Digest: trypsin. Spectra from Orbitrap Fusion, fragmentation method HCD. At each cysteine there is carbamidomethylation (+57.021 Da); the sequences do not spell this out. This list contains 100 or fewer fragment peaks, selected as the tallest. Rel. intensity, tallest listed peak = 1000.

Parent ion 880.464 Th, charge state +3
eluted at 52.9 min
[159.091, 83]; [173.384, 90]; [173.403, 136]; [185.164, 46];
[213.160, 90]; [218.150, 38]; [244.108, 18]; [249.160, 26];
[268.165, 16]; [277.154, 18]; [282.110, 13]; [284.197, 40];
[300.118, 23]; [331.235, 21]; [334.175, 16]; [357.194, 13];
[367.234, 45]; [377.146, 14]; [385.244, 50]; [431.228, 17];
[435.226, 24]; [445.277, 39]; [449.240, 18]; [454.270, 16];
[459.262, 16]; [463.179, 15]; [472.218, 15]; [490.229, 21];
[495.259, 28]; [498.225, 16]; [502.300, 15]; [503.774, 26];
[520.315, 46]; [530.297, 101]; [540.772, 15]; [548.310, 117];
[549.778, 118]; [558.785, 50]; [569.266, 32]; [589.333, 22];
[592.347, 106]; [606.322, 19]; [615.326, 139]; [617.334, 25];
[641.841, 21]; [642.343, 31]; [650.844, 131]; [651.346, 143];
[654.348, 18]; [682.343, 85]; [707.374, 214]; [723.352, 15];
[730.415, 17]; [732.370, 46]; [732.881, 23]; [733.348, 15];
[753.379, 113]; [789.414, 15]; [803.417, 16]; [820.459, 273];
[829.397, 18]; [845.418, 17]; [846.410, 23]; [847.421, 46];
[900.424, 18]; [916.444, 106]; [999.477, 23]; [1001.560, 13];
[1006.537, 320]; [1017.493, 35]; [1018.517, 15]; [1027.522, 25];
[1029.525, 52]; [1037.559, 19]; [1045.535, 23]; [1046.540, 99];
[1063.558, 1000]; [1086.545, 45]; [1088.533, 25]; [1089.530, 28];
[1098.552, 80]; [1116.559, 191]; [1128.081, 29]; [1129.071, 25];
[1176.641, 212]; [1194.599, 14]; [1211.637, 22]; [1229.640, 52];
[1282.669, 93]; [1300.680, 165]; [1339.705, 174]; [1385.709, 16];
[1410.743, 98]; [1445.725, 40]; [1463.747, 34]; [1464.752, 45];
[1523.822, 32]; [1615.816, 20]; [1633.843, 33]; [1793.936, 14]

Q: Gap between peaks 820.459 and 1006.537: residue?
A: The separation is 186.078, consistent with tryptophan (W) at residue mass 186.079.

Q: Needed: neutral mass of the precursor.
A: Evaluating 3 × (m/z − 1.00728) gives 2638.370 Da.

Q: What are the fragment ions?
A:
* 218.150 = y2 +AK
* 331.235 = y3 +L
* 445.277 = y4 +N
* 592.347 = y5 +F
* 707.374 = y6 +D
* 820.459 = y7 +I
* 1006.537 = y8 +W
* 503.774 = y8++
* 1063.558 = y9 +G
* 1176.641 = y10 +L
* 1339.705 = y11 +Y
* 1410.743 = y12 +A
* 1523.822 = y13 +L
* 1046.540 = y19++
* 1128.081 = y20++ +Y
* 213.160 = b2 +VL
* 284.197 = b3 +A
* 385.244 = b4 +T
* 548.310 = b5 +Y
* 847.421 = b8 +PSD
* 1116.559 = b11 +PTA
* 1229.640 = b12 +L
* 1300.680 = b13 +A
* 1463.747 = b14 +Y
* 1633.843 = b16 +LG
* 495.259 = y8-NH3++
* 789.414 = y14-NH3++
* 367.234 = b4-H2O
* 530.297 = b5-H2O
* 1027.522 = b10-H2O
* 1098.552 = b11-H2O
* 1211.637 = b12-H2O
* 1282.669 = b13-H2O
* 1445.725 = b14-H2O
* 185.164 = a2
* 520.315 = a5
* 244.108 = internal-GW
* 249.160 = internal-YL-CO
* 277.154 = internal-YL
* 282.110 = internal-PSD-H2O
* 300.118 = internal-PSD
* 334.175 = internal-YLG
* 357.194 = internal-LGW
* 377.146 = internal-DFN
* 449.240 = internal-LATY
* 454.270 = internal-PTALA
* 463.179 = internal-YPSD
* 472.218 = internal-GWID
* 490.229 = internal-IDFN
* 617.334 = internal-PTALAY
* 159.091 = immonium W
* 1464.752 = b14 isotope

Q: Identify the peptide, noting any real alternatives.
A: {"VLATYPSDPTALAYLGWIDFNLAK": 0.99}

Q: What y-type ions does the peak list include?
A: y2, y3, y4, y5, y6, y7, y8, y9, y10, y11, y12, y13, y19 and y20.

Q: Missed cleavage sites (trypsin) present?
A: Zero.